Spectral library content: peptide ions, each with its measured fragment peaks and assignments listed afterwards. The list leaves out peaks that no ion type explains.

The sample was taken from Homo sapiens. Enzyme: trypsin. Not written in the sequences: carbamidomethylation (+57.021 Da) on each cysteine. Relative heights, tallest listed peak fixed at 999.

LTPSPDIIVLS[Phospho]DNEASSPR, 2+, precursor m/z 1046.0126
399.22; 13 b(4)+
446.24; 18 y(4)+
760.36; 14 y(7)+
837.48; 11 b(8)+
875.40; 17 y(8)+
936.54; 28 b(9)+
1042.38; 17 y(9)+
1367.62; 19 y(12)+
1876.87; 229 y(17)+
2091.00; 999 precursor+
Confidence in the match: 0.98